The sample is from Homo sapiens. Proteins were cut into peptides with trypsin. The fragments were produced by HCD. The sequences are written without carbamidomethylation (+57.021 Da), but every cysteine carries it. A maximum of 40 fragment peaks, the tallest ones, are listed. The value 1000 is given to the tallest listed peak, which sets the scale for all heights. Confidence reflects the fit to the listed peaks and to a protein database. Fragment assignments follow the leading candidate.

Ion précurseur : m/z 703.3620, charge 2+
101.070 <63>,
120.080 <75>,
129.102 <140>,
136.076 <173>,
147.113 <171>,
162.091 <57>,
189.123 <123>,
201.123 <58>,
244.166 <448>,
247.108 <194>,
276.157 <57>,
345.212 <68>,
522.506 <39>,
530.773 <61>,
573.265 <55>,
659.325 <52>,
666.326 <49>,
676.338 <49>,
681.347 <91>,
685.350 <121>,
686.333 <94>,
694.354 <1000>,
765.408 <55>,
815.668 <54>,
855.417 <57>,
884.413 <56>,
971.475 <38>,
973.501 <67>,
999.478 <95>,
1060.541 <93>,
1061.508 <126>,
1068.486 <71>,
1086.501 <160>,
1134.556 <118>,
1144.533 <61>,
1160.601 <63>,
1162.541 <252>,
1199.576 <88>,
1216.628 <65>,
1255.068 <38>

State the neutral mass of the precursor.
With 1.00728 as the proton mass, (m/z − 1.00728) × 2 = 1404.709 Da.

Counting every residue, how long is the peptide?
The peptide is 13 residues long.

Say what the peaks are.
y1 +K = 147.113 | y2 +P = 244.166 | y3 +T = 345.212 | y6 +EGQ = 659.325 | y9 +TGR = 973.501 | y10 +S = 1060.541 | y10²⁺ = 530.773 | y12 +GV = 1216.628 | b2 +[Acetyl]-FG = 247.108 | b10 = 1061.508 | b11 +T = 1162.541 | y1-H2O = 129.102 | b6-H2O = 573.265 | b11-H2O = 1144.533 | a1 = 162.091 | a11 = 1134.556 | precursor-H2O²⁺ = 694.354 | Q immonium = 101.070 | F immonium = 120.080

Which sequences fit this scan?
[Acetyl]-FGVSTGREGQTPK
Certainty: good, 90%

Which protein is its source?
Neuroblast differentiation-associated protein AHNAK (AHNAK, Q09666), residues 314 to 326.